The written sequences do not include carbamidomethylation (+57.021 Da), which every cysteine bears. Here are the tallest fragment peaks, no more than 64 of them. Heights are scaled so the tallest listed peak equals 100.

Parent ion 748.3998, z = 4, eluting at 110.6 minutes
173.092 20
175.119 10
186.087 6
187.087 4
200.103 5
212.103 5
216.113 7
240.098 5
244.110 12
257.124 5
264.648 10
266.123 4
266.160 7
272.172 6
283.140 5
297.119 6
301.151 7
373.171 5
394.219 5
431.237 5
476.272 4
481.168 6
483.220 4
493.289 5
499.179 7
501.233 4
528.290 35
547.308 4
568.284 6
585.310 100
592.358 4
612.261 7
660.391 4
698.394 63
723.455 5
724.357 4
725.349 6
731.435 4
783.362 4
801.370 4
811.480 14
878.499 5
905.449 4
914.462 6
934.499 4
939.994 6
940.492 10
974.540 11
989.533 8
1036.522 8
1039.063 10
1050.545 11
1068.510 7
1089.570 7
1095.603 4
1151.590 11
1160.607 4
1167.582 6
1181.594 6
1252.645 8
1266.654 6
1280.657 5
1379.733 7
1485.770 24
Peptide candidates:
1) TAQGAGSDLIVVGAHKPDLADYLLGPNAAR (very strong, 99%)
Mods: none
Formula: C131H212N38O42
Theoretical neutral mass: 2989.5621 Da
Mass error: +2.7 ppm
Intensity explained: 68%
Bond coverage: 16 of 29
Measured neutral mass: 2989.570 Da
Fragment ions: b2 173.09, y1 175.12, int(QG) 186.09, int(AQ) 200.10, int(PN) 212.10, int(AQG) 257.12, y5 2+ 264.65, int(GAH) 266.12, int(HK) 266.16, b3-H2O 283.14, b3 301.15, int(GSDL) 373.17, int(GAHK) 394.22, y4 431.24, y5 528.29, y6-NH3 568.28, y6 585.31, y7 698.39, b9-H2O 783.36, b9 801.37, y8 811.48, b10 914.46, y18 2+ 939.99, y18 2+ isotope 940.49, y9 974.54, y19 2+ 989.53, y20 2+ 1039.06, y10 1089.57, y21 2+ 1095.60, y11 1160.61, y14 1485.77

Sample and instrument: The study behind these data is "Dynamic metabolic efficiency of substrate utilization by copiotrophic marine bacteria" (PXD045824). Organisms in this study: Alteromonas macleodii and Ruegeria pomeroyi DSS-3. Proteins were proteolysed with trypsin. Spectrometer: Orbitrap Fusion.